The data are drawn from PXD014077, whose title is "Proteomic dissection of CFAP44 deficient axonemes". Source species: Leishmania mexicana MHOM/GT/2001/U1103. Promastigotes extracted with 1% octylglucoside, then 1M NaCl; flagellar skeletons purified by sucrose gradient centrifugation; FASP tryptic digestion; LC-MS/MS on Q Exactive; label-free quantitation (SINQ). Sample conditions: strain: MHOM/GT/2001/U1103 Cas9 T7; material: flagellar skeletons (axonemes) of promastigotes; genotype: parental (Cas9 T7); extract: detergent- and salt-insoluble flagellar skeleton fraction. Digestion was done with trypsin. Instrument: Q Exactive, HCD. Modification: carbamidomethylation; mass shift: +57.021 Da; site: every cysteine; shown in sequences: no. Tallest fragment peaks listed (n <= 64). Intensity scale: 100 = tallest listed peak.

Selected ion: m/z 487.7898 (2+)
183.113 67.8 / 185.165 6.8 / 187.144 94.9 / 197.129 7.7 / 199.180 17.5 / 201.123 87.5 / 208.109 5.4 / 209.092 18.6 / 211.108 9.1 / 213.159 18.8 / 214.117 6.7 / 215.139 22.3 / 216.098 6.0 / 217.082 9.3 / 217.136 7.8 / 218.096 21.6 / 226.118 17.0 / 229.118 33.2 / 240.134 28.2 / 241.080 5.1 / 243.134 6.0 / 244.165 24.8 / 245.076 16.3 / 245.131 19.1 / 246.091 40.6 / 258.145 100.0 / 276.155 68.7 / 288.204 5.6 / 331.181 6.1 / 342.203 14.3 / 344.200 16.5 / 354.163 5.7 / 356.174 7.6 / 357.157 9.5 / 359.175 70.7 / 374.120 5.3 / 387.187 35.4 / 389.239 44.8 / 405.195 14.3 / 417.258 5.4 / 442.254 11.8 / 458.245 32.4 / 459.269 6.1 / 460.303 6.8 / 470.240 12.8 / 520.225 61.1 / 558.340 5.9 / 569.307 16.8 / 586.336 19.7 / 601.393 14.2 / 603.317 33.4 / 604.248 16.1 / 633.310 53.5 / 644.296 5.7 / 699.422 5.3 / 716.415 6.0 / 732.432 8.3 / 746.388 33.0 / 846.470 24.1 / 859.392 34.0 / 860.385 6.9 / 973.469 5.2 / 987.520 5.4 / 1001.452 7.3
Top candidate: KNMLVLEK
Confidence: 0.99
Explained intensity: 34% | Cleavages seen: 5 of 7 | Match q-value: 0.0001
Ion assignments:
| m/z | ion |
|---|---|
| 276.16 | y2 |
| 389.24 | y3 |
| 601.39 | y5 |
| 732.43 | y6 |
| 846.47 | y7 |
| 586.34 | b5 |
| 699.42 | b6 |
| 258.15 | y2-H2O |
| 226.12 | b2-NH3 |
| 356.17 | b3-H2O |
| 357.16 | b3-NH3 |
| 470.24 | b4-NH3 |
| 569.31 | b5-NH3 |
| 558.34 | a5 |
| 342.20 | internal VLE |
| 344.20 | internal MLV |
| 359.18 | internal NML |
| 458.25 | internal NMLV |